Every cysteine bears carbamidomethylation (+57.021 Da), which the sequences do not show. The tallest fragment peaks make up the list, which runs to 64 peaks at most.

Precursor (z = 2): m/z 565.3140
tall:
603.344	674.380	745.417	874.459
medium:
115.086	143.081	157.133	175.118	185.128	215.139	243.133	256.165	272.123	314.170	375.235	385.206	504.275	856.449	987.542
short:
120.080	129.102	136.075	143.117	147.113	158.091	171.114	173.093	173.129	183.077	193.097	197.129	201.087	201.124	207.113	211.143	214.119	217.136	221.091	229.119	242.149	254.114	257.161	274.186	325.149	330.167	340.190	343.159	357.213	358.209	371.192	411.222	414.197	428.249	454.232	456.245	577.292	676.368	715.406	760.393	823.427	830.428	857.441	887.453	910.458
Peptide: AAIEAAVETVR
Probability: 0.99
Elemental formula: C48H84N14O17; Precursor mass error: -0.4 ppm; Matched intensity: 84%; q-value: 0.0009; Observed mass: 1128.613 Da
Peak annotations: 115.086 a2, 143.081 b2, 143.117 internal AV-CO, 157.133 internal AI-CO, 158.091 y1-NH3, 171.114 internal AV, 173.093 internal EA-CO, 173.129 internal TV-CO, 175.118 y1, 183.077 internal EA-H2O, 185.128 internal AI, 201.087 internal EA, 201.124 internal TV, 215.139 internal IE-CO, 229.119 internal VE, 242.149 internal AAV, 243.133 internal IE, 254.114 internal EAA-H2O, 256.165 b3, 257.161 y2-NH3, 272.123 internal EAA, 274.186 y2, 314.170 internal AIE, 330.167 internal VET, 357.213 a4, 358.209 y3-NH3, 371.192 internal EAAV, 375.235 y3, 385.206 b4, 428.249 a5, 456.245 b5, 504.275 y4, 603.344 y5, 674.380 y6, 745.417 y7, 857.441 y8-NH3, 874.459 y8, 987.542 y9

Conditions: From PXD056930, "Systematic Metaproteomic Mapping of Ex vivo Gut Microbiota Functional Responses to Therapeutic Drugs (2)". Experimental condition: organism: human gut metagenome; material: feces (ex vivo cultured gut microbiota). Enzyme: trypsin. Instrument and fragmentation method: Orbitrap Exploris 480, HCD.